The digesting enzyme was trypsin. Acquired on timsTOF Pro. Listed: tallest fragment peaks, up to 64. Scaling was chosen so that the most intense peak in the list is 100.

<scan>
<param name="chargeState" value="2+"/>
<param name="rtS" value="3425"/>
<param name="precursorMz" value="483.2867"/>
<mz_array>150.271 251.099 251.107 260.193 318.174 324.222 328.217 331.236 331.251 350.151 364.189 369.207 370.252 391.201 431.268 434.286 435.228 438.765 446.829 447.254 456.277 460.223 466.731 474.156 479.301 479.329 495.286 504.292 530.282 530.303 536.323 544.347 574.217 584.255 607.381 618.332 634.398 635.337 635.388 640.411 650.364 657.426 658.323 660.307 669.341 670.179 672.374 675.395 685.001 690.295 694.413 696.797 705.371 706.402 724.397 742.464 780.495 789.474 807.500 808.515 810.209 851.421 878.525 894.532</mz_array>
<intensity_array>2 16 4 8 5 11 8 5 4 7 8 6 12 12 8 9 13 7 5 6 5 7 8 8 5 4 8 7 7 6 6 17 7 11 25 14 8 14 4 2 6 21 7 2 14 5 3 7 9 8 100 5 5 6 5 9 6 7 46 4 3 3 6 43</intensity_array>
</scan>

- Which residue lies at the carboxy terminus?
  Lysine (K)

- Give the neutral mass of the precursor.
  Computed: 964.559 Da. Method: (m/z − 1.00728) × 2.

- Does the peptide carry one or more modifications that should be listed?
  The answer is no.

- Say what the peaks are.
  y2 +LK = 260.193; y3 +A = 331.236; y5 +YL = 607.381; y6 +S = 694.413; y7 +L = 807.500; y8 +S = 894.532; b6 = 635.337; y7-H2O = 789.474; y8-H2O²⁺ = 438.765; int LSY = 364.189

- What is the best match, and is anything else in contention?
  ASLSYLALK (very high, 99%)

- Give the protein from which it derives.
  Peptidase M1 membrane alanine aminopeptidase domain-containing protein (SAMN05444388_102437, A0A1M5J9L9), residues 475 to 483 (other genes whose proteins hold it: 1).

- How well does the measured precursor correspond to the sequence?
  With a calculated m/z of 483.2869, the error comes to -0.5 ppm.